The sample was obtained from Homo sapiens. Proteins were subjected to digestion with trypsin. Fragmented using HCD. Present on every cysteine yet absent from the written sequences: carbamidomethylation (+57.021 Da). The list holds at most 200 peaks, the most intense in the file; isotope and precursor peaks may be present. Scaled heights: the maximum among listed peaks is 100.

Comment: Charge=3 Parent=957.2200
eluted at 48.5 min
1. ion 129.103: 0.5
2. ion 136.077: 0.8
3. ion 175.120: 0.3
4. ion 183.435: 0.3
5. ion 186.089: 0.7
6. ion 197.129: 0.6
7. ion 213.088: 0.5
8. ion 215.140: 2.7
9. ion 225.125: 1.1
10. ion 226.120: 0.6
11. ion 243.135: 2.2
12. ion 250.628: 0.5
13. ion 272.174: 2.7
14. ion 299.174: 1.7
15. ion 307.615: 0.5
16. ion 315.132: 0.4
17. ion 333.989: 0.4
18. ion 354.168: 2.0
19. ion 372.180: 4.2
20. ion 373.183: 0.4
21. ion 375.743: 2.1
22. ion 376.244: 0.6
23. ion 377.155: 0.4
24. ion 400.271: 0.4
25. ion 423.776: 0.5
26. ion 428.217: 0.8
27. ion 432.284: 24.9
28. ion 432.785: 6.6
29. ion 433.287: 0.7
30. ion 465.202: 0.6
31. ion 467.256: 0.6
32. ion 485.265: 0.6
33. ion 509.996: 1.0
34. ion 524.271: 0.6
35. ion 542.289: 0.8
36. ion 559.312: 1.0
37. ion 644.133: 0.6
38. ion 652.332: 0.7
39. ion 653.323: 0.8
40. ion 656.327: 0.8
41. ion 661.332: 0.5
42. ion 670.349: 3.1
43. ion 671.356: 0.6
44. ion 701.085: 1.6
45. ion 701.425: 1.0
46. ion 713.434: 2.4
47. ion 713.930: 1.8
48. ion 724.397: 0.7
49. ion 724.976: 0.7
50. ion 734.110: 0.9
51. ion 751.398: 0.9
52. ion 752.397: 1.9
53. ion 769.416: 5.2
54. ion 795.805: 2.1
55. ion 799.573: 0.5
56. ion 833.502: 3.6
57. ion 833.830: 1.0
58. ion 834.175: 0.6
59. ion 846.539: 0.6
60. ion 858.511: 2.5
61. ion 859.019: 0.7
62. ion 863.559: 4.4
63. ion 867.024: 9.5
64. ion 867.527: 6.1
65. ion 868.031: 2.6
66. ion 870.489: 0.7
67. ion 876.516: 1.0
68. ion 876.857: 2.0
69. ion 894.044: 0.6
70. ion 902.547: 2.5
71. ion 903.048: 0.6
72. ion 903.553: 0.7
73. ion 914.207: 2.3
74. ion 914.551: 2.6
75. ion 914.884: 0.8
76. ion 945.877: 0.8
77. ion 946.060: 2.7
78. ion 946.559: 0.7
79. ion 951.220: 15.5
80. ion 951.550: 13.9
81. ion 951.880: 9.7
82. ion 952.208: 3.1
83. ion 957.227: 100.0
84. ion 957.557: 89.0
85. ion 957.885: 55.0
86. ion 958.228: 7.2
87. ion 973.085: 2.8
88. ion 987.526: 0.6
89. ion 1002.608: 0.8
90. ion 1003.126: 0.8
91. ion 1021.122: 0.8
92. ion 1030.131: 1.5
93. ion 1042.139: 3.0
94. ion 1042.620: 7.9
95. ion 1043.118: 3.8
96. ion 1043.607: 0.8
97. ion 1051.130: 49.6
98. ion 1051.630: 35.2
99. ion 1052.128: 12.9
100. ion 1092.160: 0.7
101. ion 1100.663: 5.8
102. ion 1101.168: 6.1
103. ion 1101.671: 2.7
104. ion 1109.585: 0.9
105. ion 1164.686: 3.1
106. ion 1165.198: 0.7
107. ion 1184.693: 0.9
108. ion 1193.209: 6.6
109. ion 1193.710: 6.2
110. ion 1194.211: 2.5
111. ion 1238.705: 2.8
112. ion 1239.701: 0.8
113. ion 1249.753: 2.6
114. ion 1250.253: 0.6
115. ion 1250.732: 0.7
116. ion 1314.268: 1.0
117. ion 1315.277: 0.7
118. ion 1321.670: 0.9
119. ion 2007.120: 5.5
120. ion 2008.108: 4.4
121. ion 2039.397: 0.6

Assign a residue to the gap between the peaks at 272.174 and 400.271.
With a residue mass of 128.095, lysine (K) matches the gap of 128.097.

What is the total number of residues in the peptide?
26 amino acid residues.

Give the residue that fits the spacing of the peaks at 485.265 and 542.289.
Taking the difference yields 57.024, in agreement with glycine (G), residue mass 57.021.

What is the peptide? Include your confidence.
ELELGQVPLSAPPLPPRPDLPPRKPR (probable, 90%)

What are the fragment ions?
ion	m/z
y1	175.12
int GQ	186.09
int VP	197.13
int PD	213.09
a2	215.14
b2-H2O	225.13
b2	243.14
y2	272.17
int LGQ	299.17
b3-H2O	354.17
b3	372.18
b3 isotope	373.18
y6^2	375.74
y6^2 isotope	376.24
y3	400.27
y7-NH3^2	423.78
int ELGQ	428.22
y7^2	432.28
y7^2 isotope	432.79
y7^2 2nd isotope	433.29
b4-H2O	467.26
b4	485.27
b5-H2O	524.27
b5	542.29
b6-H2O	652.33
b6-NH3	653.32
b6	670.35
b6 isotope	671.36
y12^2	713.43
y12^2 isotope	713.93
b7-H2O	751.40
b7-NH3	752.40
b7	769.42
y23^3	833.50
y23^3 isotope	833.83
y7-NH3	846.54
y15-NH3^2	858.51
y15-NH3^2 isotope	859.02
y7	863.56
y15^2	867.02
y15^2 isotope	867.53
y15^2 2nd isotope	868.03
y24^3	876.52
y24^3 isotope	876.86
y16-NH3^2	894.04
y16^2	902.55
y16^2 isotope	903.05
y16^2 2nd isotope	903.55
y25^3	914.21
y17^2	946.06
y17^2 isotope	946.56
parent-H2O^3	951.22
parent-H2O^3 isotope	951.55
parent-H2O^3 2nd isotope	951.88
parent-H2O^3 3rd isotope	952.21
parent^3	957.23
parent^3 isotope	957.56
parent^3 2nd isotope	957.89
y18^2	1002.61
y19-H2O^2	1042.14
y19-NH3^2	1042.62
y19-NH3^2 isotope	1043.12
y19^2	1051.13
y19^2 isotope	1051.63
y19^2 2nd isotope	1052.13
y20-NH3^2	1092.16
y20^2	1100.66
y20^2 isotope	1101.17
y20^2 2nd isotope	1101.67
y21^2	1164.69
y22-NH3^2	1184.69
y22^2	1193.21
y22^2 isotope	1193.71
y22^2 2nd isotope	1194.21
y23^2	1249.75
y23^2 isotope	1250.25
y24^2	1314.27
b19	2007.12
b19 isotope	2008.11